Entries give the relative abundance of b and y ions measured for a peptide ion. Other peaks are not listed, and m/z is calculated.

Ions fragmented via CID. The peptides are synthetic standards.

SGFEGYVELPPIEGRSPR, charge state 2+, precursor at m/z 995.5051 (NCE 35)
359.204 50 y3
478.193 20 b5
504.783 100 y9 2+
515.305 20 y4
561.325 260 y10 2+
572.326 250 y5
625.846 100 y11 2+
641.257 60 b6
675.380 60 y12 2+
701.369 30 y6
740.325 40 b7
756.912 40 y13 2+
785.423 999 y14 2+
814.453 20 y7
816.407 30 b15 2+
849.944 60 y15 2+
859.923 80 b16 2+
869.368 120 b8
908.449 30 b17 2+
911.506 70 y8
923.478 40 y16 2+
951.989 70 y17 2+
982.452 80 b9
1008.559 280 y9
1079.504 30 b10
1121.643 160 y10
1176.557 10 b11
1250.685 40 y11
1289.641 30 b12
1349.754 30 y12
1418.684 40 b13
1512.817 30 y13
1631.806 30 b15
1718.838 40 b16
1815.891 30 b17

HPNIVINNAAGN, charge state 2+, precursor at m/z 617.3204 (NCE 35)
190.082 85 y2
235.119 102 b2
261.119 152 y3
332.156 85 y4
446.199 119 y5
451.746 119 b8 2+
462.246 119 b4
487.264 626 b9 2+
522.783 999 b10 2+
551.294 406 b11 2+
560.242 610 y6
561.314 626 b5
673.326 339 y7
674.398 610 b6
772.395 119 y8
788.441 135 b7
902.484 152 b8
973.521 406 b9
999.522 135 y10
1044.558 610 b10
1101.580 237 b11

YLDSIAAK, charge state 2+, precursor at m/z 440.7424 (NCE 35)
218.150 20 y2
277.155 420 b2
289.187 30 y3
392.182 60 b3
402.271 20 y4
489.303 90 y5
604.330 999 y6
717.414 120 y7

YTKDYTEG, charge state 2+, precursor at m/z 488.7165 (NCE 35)
205.082 50 y2
265.118 220 b2
306.130 50 y3
386.679 50 b6 2+
393.213 30 b3
451.201 999 b7 2+
469.193 20 y4
508.240 40 b4
584.220 20 y5
671.304 90 b5
712.315 480 y6
772.351 260 b6
813.362 80 y7
901.394 10 b7

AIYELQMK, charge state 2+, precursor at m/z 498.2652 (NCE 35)
147.113 40 y1
185.128 200 b2
260.152 30 y4 2+
278.153 40 y2
348.192 40 b3
406.212 330 y3
462.747 50 y7 2+
477.234 60 b4
519.296 80 y4
590.318 60 b5
648.339 120 y5
718.377 60 b6
811.402 999 y6
849.417 230 b7

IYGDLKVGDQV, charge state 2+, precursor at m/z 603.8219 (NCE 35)
246.145 30 y2
277.155 280 b2
334.176 40 b3
361.172 10 y3
418.193 30 y4
449.203 150 b4
481.253 20 b9 2+
517.262 130 y5
545.282 240 b10 2+
547.280 180 y10 2+
562.287 160 b5
645.357 210 y6
690.382 70 b6
758.441 200 y7
789.451 80 b7
846.472 40 b8
873.468 60 y8
930.489 999 y9
961.499 90 b9
1089.557 20 b10
1093.552 80 y10